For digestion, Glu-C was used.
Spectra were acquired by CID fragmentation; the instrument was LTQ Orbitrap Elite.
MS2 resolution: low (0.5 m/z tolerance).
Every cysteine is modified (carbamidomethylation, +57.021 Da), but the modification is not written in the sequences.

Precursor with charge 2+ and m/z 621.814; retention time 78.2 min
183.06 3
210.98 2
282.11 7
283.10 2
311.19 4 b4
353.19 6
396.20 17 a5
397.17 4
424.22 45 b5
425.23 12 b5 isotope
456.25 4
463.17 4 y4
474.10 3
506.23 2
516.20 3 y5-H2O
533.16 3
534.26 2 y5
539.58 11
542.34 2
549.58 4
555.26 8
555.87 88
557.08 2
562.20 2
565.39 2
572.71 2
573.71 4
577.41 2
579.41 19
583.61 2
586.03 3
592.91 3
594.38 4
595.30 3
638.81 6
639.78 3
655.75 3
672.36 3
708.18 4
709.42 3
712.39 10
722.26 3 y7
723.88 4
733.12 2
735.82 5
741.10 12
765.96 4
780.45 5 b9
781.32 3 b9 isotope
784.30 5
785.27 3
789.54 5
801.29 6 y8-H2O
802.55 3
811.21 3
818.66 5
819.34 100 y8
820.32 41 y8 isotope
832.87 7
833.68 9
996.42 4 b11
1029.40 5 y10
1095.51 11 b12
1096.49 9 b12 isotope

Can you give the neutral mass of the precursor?
Taking the proton mass 1.00728 off the m/z and then multiplying by 2 gives 1241.613 Da.

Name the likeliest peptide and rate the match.
AAAPIPTSADTVE
How sure: 0.99
Alternative assignments: none close

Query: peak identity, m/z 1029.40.
Identity of m/z 1029.40: y10 - the last 10 residues (PIPTSADTVE), charge 1+.

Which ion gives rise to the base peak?
Ion: y8. m/z: 819.34. Corresponds to the last 8 residues (PTSADTVE), charge 1+.

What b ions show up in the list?
b4, b5, b9, b11 and b12.